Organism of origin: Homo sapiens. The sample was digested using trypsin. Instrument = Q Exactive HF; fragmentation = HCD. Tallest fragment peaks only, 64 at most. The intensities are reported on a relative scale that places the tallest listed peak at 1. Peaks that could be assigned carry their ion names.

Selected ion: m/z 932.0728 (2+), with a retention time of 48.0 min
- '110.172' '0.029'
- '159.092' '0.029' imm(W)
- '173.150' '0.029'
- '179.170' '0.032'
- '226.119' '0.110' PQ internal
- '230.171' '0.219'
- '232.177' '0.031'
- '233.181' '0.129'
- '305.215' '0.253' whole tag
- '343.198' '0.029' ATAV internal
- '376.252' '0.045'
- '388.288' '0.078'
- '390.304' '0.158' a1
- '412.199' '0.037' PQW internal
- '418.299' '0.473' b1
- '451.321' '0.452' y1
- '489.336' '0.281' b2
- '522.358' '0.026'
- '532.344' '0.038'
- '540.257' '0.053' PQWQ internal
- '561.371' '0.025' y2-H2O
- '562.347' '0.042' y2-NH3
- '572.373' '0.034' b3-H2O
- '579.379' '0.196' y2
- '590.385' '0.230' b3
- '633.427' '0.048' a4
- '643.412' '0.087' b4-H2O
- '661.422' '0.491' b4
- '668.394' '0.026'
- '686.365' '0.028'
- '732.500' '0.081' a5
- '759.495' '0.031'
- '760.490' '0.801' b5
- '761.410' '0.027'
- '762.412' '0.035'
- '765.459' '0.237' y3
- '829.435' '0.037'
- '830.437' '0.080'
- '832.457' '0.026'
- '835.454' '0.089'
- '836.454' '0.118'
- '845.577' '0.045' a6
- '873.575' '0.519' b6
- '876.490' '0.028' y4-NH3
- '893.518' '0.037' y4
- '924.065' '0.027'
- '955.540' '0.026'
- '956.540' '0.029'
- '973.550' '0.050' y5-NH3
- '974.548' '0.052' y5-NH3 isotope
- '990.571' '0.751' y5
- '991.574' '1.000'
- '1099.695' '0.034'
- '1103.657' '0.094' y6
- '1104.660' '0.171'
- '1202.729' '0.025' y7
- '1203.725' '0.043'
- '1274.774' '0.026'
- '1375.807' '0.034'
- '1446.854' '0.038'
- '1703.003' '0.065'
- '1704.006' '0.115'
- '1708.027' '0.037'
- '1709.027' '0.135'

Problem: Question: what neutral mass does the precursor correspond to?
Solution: Applying (m/z − 1.00728) × 2 yields 1862.131 Da.

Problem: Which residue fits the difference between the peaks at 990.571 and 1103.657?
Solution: The peaks are 113.086 apart, matching leucine or isoleucine (L/I) with residue mass 113.084.

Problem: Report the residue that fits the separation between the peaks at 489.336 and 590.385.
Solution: The gap is 101.049, which matches threonine (T), residue mass 101.048.

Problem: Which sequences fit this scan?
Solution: [TMTpro]-LATAVIPQWQK[TMTpro], near certain, 99%

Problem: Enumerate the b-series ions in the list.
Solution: b1, b2, b3, b4, b5 and b6.

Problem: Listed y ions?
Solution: y1, y2, y3, y4, y5, y6 and y7.

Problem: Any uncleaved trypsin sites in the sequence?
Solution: Missed sites: 0.

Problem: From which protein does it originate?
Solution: Alanine--tRNA ligase, cytoplasmic (AARS1, P49588), residues 802 to 812.